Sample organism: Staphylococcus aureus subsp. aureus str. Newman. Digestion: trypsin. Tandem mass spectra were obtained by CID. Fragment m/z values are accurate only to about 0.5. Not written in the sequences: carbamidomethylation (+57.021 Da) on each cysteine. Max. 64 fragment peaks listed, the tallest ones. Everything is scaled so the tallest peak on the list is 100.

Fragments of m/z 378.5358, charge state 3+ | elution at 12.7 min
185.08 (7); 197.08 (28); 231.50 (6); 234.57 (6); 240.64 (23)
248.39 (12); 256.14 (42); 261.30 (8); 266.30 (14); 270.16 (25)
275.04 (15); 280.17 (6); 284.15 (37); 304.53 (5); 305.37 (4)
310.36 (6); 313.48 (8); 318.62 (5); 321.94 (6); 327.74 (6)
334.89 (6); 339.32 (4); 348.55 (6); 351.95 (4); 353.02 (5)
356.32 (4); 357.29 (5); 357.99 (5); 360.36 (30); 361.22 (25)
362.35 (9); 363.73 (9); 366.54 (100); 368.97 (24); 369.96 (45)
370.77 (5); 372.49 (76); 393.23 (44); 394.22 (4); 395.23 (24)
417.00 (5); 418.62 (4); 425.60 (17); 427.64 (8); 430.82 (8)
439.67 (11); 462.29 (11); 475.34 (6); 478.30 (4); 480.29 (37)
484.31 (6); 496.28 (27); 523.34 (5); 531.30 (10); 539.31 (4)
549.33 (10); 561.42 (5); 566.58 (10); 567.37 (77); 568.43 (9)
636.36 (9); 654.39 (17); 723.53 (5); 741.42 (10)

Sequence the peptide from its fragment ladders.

The 3+ precursor ion, m/z 378.5358, has neutral mass 1132.586 Da.

Series: y; read from: C-terminus; start: water plus a proton (19.018):
y ion 185.08: +166.06 = residues left unassigned
y ion 256.14: +71.06 = A
y ion 393.23: +137.09 = H
y ion 480.29: +87.06 = S
MH+ minus the last y ion: 653.30 = residues left unassigned

Start at 1.007 (a proton) and follow the b series from the N-terminus:
b ion 280.17: +279.16 = residues left unassigned
b ion 395.23: +115.06 = D
b ion 496.28: +101.05 = T
b ion 654.39: +158.11 = a mass that would fit A + S, or G + T
b ion 741.42: +87.03 = S
The last b ion falls 374.16 short of MH+ minus water, which corresponds to residues left unassigned

These singly charged ions give only part of the sequence: [279.16 Da]DT[158.11 Da]SHA[166.06 Da].

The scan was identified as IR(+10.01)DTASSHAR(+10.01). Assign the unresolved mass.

279.16 = IR(+10.01) (calculated 279.193)
158.11 = AS (calculated 158.069)
166.06 = R(+10.01) (calculated 166.109)
Its calculated mass is 1132.585 Da, and the precursor gives 1132.586.

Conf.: 99%
Explained peaks:
185.08  y(1)
256.14  y(2)
393.23  y(3)
480.29  y(4)
240.64  y(4) 2+
369.96  y(7) 2+
280.17  b(2)
395.23  b(3)
496.28  b(4)
654.39  b(6)
327.74  b(6) 2+
741.42  b(7)
439.67  b(8) 2+
475.34  b(9) 2+
462.29  y(4)-H2O
478.30  b(4)-H2O
636.36  b(6)-H2O
430.82  b(8)-H2O 2+
284.15  y(5) 2+ or b(5) 2+
549.33  b(5)-H2O or y(5)-H2O
567.37  b(5) or y(5)
372.49  prec-H2O 3+
394.22  y(3) 13C